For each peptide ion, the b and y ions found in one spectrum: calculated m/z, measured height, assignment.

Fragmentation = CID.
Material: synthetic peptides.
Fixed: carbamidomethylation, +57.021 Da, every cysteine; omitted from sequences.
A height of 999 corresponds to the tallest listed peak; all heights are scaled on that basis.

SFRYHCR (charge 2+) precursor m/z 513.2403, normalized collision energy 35
175.119 ... 360 (y1); 235.108 ... 111 (b2);
277.640 ... 12 (b4++); 318.140 ... 143 (y4++);
335.150 ... 248 (y2); 346.169 ... 86 (b5++);
391.209 ... 435 (b3); 396.190 ... 202 (y5++);
426.185 ... 312 (b6++); 469.724 ... 217 (y6++);
472.209 ... 538 (y3); 554.272 ... 130 (b4);
635.272 ... 999 (y4); 691.331 ... 569 (b5);
791.373 ... 14 (y5); 851.362 ... 311 (b6);
938.441 ... 11 (y6)

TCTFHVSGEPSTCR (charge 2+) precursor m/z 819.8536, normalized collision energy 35
262.086 ... 19 (b2); 335.150 ... 19 (y2);
363.133 ... 25 (b3); 417.184 ... 5 (b7++);
436.197 ... 16 (y3); 445.695 ... 9 (b8++);
447.193 ... 9 (y8++); 496.727 ... 11 (y9++);
510.202 ... 28 (b4); 510.216 ... 28 (b9++);
523.229 ... 19 (y4); 565.256 ... 60 (y10++);
602.259 ... 44 (b11++); 620.282 ... 607 (y5);
638.791 ... 32 (y11++); 647.261 ... 212 (b5);
689.314 ... 113 (y12++); 746.329 ... 431 (b6);
749.325 ... 61 (y6); 769.330 ... 31 (y13++);
806.346 ... 212 (y7); 833.361 ... 52 (b7);
890.383 ... 32 (b8); 893.378 ... 999 (y8);
992.447 ... 429 (y9); 1019.425 ... 376 (b9);
1116.478 ... 9 (b10); 1129.505 ... 301 (y10);
1203.510 ... 22 (b11); 1276.574 ... 66 (y11);
1304.558 ... 8 (b12); 1377.622 ... 64 (y12);
1464.588 ... 4 (b13)

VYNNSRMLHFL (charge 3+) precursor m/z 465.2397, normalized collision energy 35
132.102 ... 1 (y1); 263.139 ... 100 (b2);
265.160 ... 6 (y4++); 279.170 ... 33 (y2);
367.683 ... 13 (b6++); 377.182 ... 21 (b3);
408.731 ... 42 (y6++); 416.229 ... 37 (y3);
452.247 ... 26 (y7++); 489.745 ... 2 (b8++);
509.269 ... 39 (y8++); 529.313 ... 8 (y4);
558.274 ... 95 (b9++); 566.290 ... 999 (y9++);
578.257 ... 1 (b5); 631.809 ... 49 (b10++);
647.822 ... 472 (y10++); 660.354 ... 10 (y5);
734.358 ... 4 (b6); 816.455 ... 8 (y6);
865.398 ... 1 (b7); 903.487 ... 2 (y7);
978.483 ... 2 (b8); 1017.530 ... 4 (y8)

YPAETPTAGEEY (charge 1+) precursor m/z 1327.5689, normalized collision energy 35
440.166 ... 2 (y3); 461.203 ... 15 (b4);
497.188 ... 3 (y4); 562.251 ... 68 (b5);
568.225 ... 36 (y5); 659.304 ... 7 (b6);
669.273 ... 20 (y6); 760.351 ... 74 (b7);
766.325 ... 999 (y7); 831.388 ... 180 (b8);
867.373 ... 264 (y8); 888.410 ... 45 (b9);
996.416 ... 25 (y9); 1017.452 ... 229 (b10);
1067.453 ... 32 (y10); 1146.495 ... 413 (b11);
1164.505 ... 122 (y11)

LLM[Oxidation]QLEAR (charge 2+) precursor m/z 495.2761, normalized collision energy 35
175.119 ... 52 (y1); 227.175 ... 187 (b2);
246.156 ... 241 (y2); 308.674 ... 4 (y5++);
374.211 ... 177 (b3); 375.199 ... 359 (y3);
382.192 ... 976 (y6++); 438.734 ... 337 (y7++);
488.283 ... 196 (y4); 502.269 ... 40 (b4);
615.353 ... 159 (b5); 616.341 ... 586 (y5);
744.396 ... 127 (b6); 763.377 ... 999 (y6);
815.433 ... 54 (b7); 876.461 ... 38 (y7)

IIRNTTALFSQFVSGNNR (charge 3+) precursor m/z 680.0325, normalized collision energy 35
202.106 ... 2 (y3++); 227.175 ... 9 (b2);
249.163 ... 7 (b4++); 274.133 ... 15 (y5++);
289.162 ... 36 (y2); 383.277 ... 47 (b3);
397.201 ... 38 (y7++); 403.205 ... 113 (y3);
442.272 ... 45 (b8++); 460.226 ... 595 (y4);
461.230 ... 157 (y8++); 497.319 ... 31 (b4);
504.746 ... 50 (y9++); 515.806 ... 152 (b9++);
547.258 ... 979 (y5); 559.322 ... 123 (b10++);
578.281 ... 112 (y10++); 598.367 ... 58 (b5);
623.351 ... 422 (b11++); 634.823 ... 80 (y11++);
646.327 ... 657 (y6); 696.885 ... 535 (b12++);
699.415 ... 43 (b6); 746.420 ... 999 (b13++);
770.452 ... 98 (b7); 789.936 ... 696 (b14++);
793.395 ... 381 (y7); 818.446 ... 145 (b15++);
828.410 ... 17 (y15++); 875.468 ... 185 (b16++);
883.536 ... 147 (b8); 906.461 ... 75 (y16++);
921.454 ... 90 (y8); 932.489 ... 87 (b17++);
963.003 ... 26 (y17++); 1008.486 ... 78 (y9);
1030.604 ... 116 (b9); 1117.636 ... 41 (b10);
1155.554 ... 41 (y10); 1245.695 ... 32 (b11);
1268.638 ... 2 (y11); 1392.763 ... 9 (b12)

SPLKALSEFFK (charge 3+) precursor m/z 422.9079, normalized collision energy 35
147.113 ... 40 (y1); 185.092 ... 157 (b2);
221.128 ... 17 (y3++); 249.158 ... 24 (b5++);
285.650 ... 14 (y4++); 294.181 ... 67 (y2);
298.176 ... 60 (b3); 305.700 ... 128 (b6++);
329.166 ... 142 (y5++); 349.216 ... 61 (b7++);
385.708 ... 26 (y6++); 413.737 ... 239 (b8++);
426.271 ... 7 (b4); 441.250 ... 305 (y3);
485.274 ... 208 (y8++); 487.271 ... 38 (b9++);
497.308 ... 45 (b5); 541.816 ... 999 (y9++);
560.805 ... 29 (b10++); 570.292 ... 170 (y4);
590.342 ... 517 (y10++); 610.392 ... 127 (b6);
657.324 ... 294 (y5); 697.424 ... 40 (b7);
770.408 ... 18 (y6); 826.467 ... 23 (b8);
841.445 ... 59 (y7); 969.540 ... 5 (y8);
973.535 ... 13 (b9)

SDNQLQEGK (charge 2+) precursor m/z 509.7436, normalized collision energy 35
147.113 ... 54 (y1); 203.066 ... 232 (b2);
204.134 ... 480 (y2); 231.121 ... 33 (y4++);
317.109 ... 126 (b3); 333.177 ... 725 (y3);
351.693 ... 45 (y6++); 408.714 ... 907 (y7++);
445.168 ... 875 (b4); 461.235 ... 943 (y4);
466.228 ... 242 (y8++); 558.252 ... 437 (b5);
574.320 ... 999 (y5); 686.310 ... 447 (b6);
702.378 ... 440 (y6); 815.353 ... 315 (b7);
816.421 ... 574 (y7); 872.374 ... 200 (b8);
931.448 ... 11 (y8)

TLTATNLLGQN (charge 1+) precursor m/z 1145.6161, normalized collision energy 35
387.224 ... 7 (b4); 431.225 ... 22 (y4);
488.271 ... 11 (b5); 544.309 ... 64 (y5);
602.314 ... 52 (b6); 658.352 ... 103 (y6);
715.398 ... 440 (b7); 759.400 ... 98 (y7);
828.483 ... 658 (b8); 830.437 ... 109 (y8);
885.504 ... 212 (b9); 931.484 ... 239 (y9);
1013.563 ... 999 (b10); 1044.568 ... 5 (y10)

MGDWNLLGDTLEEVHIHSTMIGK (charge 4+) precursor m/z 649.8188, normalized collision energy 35
189.069 ... 1 (b2); 204.134 ... 1 (y2);
275.157 ... 4 (y5++); 296.165 ... 4 (y8+++);
304.096 ... 12 (b3); 317.218 ... 6 (y3);
387.202 ... 14 (y7++); 443.744 ... 13 (y8++);
448.259 ... 5 (y4); 460.903 ... 10 (y12+++);
490.175 ... 17 (b4); 498.598 ... 33 (y13+++);
512.274 ... 29 (y9++); 532.280 ... 86 (y14+++);
549.307 ... 18 (y5); 561.808 ... 62 (y10++);
570.622 ... 59 (y15+++); 589.630 ... 162 (y16+++);
604.218 ... 97 (b5); 626.329 ... 92 (y11++);
627.324 ... 295 (y17+++); 636.339 ... 48 (y6);
654.312 ... 5 (b17+++); 683.323 ... 20 (b18+++);
690.851 ... 405 (y12++); 703.033 ... 37 (y19+++);
717.005 ... 263 (b19+++); 717.302 ... 263 (b6);
747.393 ... 218 (y13++); 760.686 ... 10 (b20+++);
765.060 ... 63 (y20+++); 773.397 ... 25 (y7);
797.917 ... 131 (y14++); 798.380 ... 131 (b21+++);
803.402 ... 56 (y21+++); 817.388 ... 43 (b22+++);
822.409 ... 219 (y22+++); 830.387 ... 62 (b7);
855.430 ... 135 (y15++); 855.893 ... 135 (b15++);
883.941 ... 999 (y16++); 886.482 ... 24 (y8);
887.408 ... 25 (b8); 912.435 ... 9 (b16++);
940.483 ... 217 (y17++); 980.965 ... 3 (b17++);
997.025 ... 24 (y18++); 1002.435 ... 24 (b9);
1023.540 ... 8 (y9); 1024.481 ... 4 (b18++);
1054.046 ... 10 (y19++); 1075.005 ... 1 (b19++);
1103.483 ... 37 (b10); 1122.609 ... 2 (y10);
1216.567 ... 5 (b11); 1225.578 ... 1 (b22++);
1251.651 ... 3 (y11); 1345.609 ... 1 (b12);
1474.652 ... 1 (b13)

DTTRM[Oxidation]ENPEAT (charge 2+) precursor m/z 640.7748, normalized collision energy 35
191.103 ... 10 (y2); 217.082 ... 10 (b2);
311.137 ... 5 (b5++); 318.130 ... 3 (b3);
320.145 ... 4 (y3); 417.198 ... 270 (y4);
432.679 ... 7 (b7++); 474.231 ... 24 (b4);
481.206 ... 28 (b8++); 482.214 ... 8 (y8++);
531.241 ... 63 (y5); 532.737 ... 38 (y9++);
545.727 ... 271 (b9++); 581.246 ... 999 (b10++);
583.261 ... 64 (y10++); 621.266 ... 26 (b5);
660.284 ... 18 (y6); 750.309 ... 70 (b6);
807.319 ... 19 (y7); 864.352 ... 518 (b7);
961.404 ... 6 (b8); 963.420 ... 7 (y8);
1064.468 ... 12 (y9); 1090.447 ... 121 (b9);
1161.484 ... 11 (b10); 1165.515 ... 1 (y10)

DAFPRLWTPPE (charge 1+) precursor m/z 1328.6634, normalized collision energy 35
431.193 ... 1 (b4); 443.214 ... 2 (y4);
587.294 ... 21 (b5); 629.293 ... 1 (y5);
700.378 ... 11 (b6); 742.377 ... 1 (y6);
886.457 ... 25 (b7); 898.478 ... 5 (y7);
987.505 ... 62 (b8); 995.531 ... 64 (y8);
1084.557 ... 28 (b9); 1142.599 ... 36 (y9);
1181.610 ... 17 (b10); 1213.636 ... 999 (y10)

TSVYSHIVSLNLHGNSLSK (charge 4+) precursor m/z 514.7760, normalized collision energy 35
147.113 ... 1 (y1); 189.087 ... 133 (b2);
217.634 ... 4 (y4++); 234.145 ... 7 (y2);
288.155 ... 40 (b3); 303.166 ... 1 (y6++);
338.158 ... 21 (b6++); 347.229 ... 7 (y3);
361.537 ... 3 (y10+++); 371.696 ... 53 (y7++);
390.547 ... 1 (y11+++); 394.701 ... 21 (b7++);
423.570 ... 19 (y12+++); 428.238 ... 26 (y8++);
434.261 ... 12 (y4); 444.235 ... 35 (b8++);
451.219 ... 17 (b4); 461.265 ... 34 (y13+++);
484.593 ... 26 (b13+++); 485.259 ... 36 (y9++);
506.951 ... 192 (y14+++); 535.962 ... 86 (y15+++);
538.251 ... 5 (b5); 541.614 ... 20 (b15+++);
541.801 ... 20 (y10++); 544.293 ... 7 (b10++);
548.304 ... 5 (y5); 570.625 ... 13 (b16+++);
585.317 ... 265 (y11++); 601.314 ... 25 (b11++);
605.325 ... 39 (y6); 608.320 ... 4 (b17+++);
634.852 ... 350 (y12++); 637.330 ... 12 (b18+++);
652.350 ... 999 (y18+++); 675.310 ... 40 (b6);
691.394 ... 99 (y13++); 742.384 ... 25 (y7);
759.923 ... 35 (y14++); 788.394 ... 11 (b7);
803.439 ... 69 (y15++); 811.918 ... 3 (b15++);
855.434 ... 31 (b16++); 855.468 ... 31 (y8);
884.971 ... 16 (y16++); 887.462 ... 3 (b8);
934.505 ... 1 (y17++); 955.492 ... 3 (b18++);
969.511 ... 1 (y9); 1622.828 ... 2 (b15)

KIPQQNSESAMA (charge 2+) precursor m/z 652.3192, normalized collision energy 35
221.095 ... 48 (y2); 242.186 ... 56 (b2);
292.133 ... 11 (y3); 339.239 ... 5 (b3);
355.203 ... 9 (b6++); 379.165 ... 16 (y4);
398.719 ... 2 (b7++); 463.241 ... 7 (b8++);
467.298 ... 25 (b4); 508.207 ... 18 (y5);
542.275 ... 344 (b10++); 595.239 ... 60 (y6);
595.356 ... 60 (b5); 607.795 ... 999 (b11++);
709.282 ... 31 (y7); 709.399 ... 31 (b6);
796.431 ... 15 (b7); 837.341 ... 17 (y8);
925.474 ... 61 (b8); 965.399 ... 8 (y9);
1012.506 ... 42 (b9); 1062.452 ... 313 (y10);
1083.543 ... 265 (b10); 1175.536 ... 18 (y11);
1214.583 ... 1 (b11)